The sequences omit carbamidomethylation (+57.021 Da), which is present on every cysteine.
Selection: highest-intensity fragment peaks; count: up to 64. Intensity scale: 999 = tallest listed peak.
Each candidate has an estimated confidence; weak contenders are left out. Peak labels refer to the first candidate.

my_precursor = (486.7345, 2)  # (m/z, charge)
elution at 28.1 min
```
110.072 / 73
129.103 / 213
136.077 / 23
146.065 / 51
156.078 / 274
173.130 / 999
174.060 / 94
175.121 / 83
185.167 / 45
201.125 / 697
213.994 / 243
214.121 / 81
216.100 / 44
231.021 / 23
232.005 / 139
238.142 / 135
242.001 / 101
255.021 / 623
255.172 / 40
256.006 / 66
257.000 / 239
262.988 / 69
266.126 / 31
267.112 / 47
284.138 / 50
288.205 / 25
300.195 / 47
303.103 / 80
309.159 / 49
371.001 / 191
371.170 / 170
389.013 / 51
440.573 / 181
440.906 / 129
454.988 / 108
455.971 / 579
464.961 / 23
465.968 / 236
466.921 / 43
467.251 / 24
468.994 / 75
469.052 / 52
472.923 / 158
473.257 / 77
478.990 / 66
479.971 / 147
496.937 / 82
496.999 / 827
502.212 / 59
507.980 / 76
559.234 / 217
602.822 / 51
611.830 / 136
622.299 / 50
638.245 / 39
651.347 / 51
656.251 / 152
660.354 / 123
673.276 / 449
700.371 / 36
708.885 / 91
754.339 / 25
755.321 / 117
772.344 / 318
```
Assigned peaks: {"156.078": "y1", "284.138": "y2", "371.170": "y3", "502.212": "y4", "559.234": "y5", "673.276": "y6", "772.344": "y7", "201.125": "b2", "300.195": "b3", "266.126": "y2-H2O", "267.112": "y2-NH3", "656.251": "y6-NH3", "754.339": "y7-H2O", "755.321": "y7-NH3", "173.130": "a2", "110.072": "Imm-H"}
Sequence: SLVNGMSQH
Est. probability: 99%
Alternative assignments: none in contention
Mods: none; Explained intensity: 38%; Backbone bonds with an ion: 7 of 8; Organism: Homo sapiens; Measured neutral mass: 971.454 Da; Stretches of unproven order: S1-L2

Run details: Sample origin: Homo sapiens. For these spectra the fragmentation method was HCD.